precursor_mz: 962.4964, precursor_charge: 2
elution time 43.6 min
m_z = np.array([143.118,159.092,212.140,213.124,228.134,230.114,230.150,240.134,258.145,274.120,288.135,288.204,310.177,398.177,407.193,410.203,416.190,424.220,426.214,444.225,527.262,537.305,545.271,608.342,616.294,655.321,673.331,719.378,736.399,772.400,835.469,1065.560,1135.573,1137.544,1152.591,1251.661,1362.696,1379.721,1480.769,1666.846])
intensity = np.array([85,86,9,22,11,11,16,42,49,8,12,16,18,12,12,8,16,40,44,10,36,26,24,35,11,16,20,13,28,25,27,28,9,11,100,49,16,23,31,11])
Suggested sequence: (+57.02)-LSWTQVSTEVQALNYK (prob. 0.70)
Observed mass: 1922.978 Da
Fragment annotation: 1152.591 (y10); 159.092 (W immonium); 143.118 (a1); 258.145 (b2); 1251.661 (y11); 426.214 (b3-H2O); 240.134 (b2-H2O); 424.220 (y3); 527.262 (b4-H2O); 608.342 (y5); 1480.769 (y13); 1065.560 (y9); 736.399 (y6); 835.469 (y7); 537.305 (y4); 772.400 (b6); 545.271 (b4); 1379.721 (y12); 673.331 (b5); 310.177 (y2); 655.321 (b5-H2O); 230.150 (a2); 416.190 (internal WTQ); 1362.696 (y12-NH3); 719.378 (y6-NH3); 288.135 (internal WT); 407.193 (y3-NH3); 228.134 (internal QV); 1666.846 (y14); 230.114 (internal TQ); 444.225 (b3); 1135.573 (y10-NH3); 274.120 (internal SW)

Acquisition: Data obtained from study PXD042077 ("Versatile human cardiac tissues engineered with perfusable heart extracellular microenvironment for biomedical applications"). Sample: Sus scrofa domesticus. Recorded for this sample: material: decellularized heart extracellular matrix hydrogel. Digestion: trypsin. Setup: Q Exactive HF, HCD.